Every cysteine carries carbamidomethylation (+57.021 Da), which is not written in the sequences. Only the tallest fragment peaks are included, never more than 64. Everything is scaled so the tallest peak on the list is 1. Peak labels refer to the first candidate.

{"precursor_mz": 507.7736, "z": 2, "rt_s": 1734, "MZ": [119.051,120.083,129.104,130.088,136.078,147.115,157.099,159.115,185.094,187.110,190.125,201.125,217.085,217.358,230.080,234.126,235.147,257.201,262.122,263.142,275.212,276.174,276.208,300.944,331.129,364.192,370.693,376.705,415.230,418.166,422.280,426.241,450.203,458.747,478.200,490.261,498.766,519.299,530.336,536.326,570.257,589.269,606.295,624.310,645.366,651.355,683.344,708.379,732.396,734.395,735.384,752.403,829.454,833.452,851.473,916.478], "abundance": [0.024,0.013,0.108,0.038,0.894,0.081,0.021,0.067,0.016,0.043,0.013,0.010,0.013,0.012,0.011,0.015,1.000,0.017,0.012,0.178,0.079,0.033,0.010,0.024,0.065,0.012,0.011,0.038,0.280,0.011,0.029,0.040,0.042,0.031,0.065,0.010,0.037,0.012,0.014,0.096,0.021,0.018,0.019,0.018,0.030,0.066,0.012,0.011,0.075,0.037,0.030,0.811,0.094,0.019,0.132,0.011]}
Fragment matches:
- immonium F, 120.083
- y1-H2O, 129.104
- y1-NH3, 130.088
- immonium Y, 136.078
- y1, 147.115
- int VT, 201.125
- int TD, 217.085
- int DN, 230.080
- int NF-CO, 234.126
- a2, 235.147
- y2-H2O, 257.201
- int NF, 262.122
- b2, 263.142
- y2, 275.212
- int FK, 276.174
- int TDN, 331.129
- b3, 364.192
- y6++, 376.705
- y3, 422.280
- y7++, 426.241
- int TDNF, 478.200
- p-H2O++, 498.766
- y4-NH3, 519.299
- y4, 536.326
- y5, 651.355
- y6-H2O, 734.395
- y6-NH3, 735.384
- y6, 752.403
- y7, 851.473
Best candidate: YVTDNFKK [confident]
Molecular formula: C47H71N11O14
Calculated mass: 1013.5182 Da
Precursor error: +14.2 ppm
Cleavages seen: 7 of 7
Measured neutral mass: 1013.533 Da

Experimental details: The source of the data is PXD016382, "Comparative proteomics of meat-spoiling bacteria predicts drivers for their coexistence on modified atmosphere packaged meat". The sample: material: bacterial cells; medium: meat simulation medium; time: exponential growth phase. For digestion, trypsin was used. Note that the data were acquired on Q Exactive HF-X with HCD fragmentation.